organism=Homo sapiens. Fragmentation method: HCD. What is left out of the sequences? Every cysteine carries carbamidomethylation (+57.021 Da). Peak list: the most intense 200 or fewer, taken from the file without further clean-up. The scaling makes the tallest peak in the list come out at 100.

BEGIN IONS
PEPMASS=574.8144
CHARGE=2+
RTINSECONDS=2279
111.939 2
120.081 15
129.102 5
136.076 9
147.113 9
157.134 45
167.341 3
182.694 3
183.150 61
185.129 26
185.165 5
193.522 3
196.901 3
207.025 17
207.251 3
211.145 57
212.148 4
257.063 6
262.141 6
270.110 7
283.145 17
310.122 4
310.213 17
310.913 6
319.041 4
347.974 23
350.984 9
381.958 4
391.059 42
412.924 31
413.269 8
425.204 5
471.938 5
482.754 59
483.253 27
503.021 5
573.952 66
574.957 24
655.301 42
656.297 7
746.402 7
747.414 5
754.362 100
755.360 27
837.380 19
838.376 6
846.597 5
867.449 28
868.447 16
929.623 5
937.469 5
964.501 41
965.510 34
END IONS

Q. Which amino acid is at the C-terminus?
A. Lysine, written K.

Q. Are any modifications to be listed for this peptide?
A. No modifications to list.

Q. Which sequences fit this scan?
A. LAPLVTEYDK
Certainty: 99%

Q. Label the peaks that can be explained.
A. 129.102 y1-H2O, 136.076 immonium Y, 147.113 y1, 157.134 a2, 183.150 PL-CO internal, 185.129 b2, 211.145 PL internal, 212.148 PL internal M+1, 262.141 y2, 310.213 PLV internal, 425.204 y3, 482.754 y8 2+, 483.253 y8 2+ M+1, 655.301 y5, 754.362 y6, 755.360 y6 M+1, 867.449 y7, 868.447 y7 M+1, 964.501 y8, 965.510 y8 M+1

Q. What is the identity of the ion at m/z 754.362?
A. m/z 754.362 corresponds to y6, i.e. the last 6 residues (VTEYDK), charge 1+.

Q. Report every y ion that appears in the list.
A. y1, y2, y3, y5, y6, y7 and y8.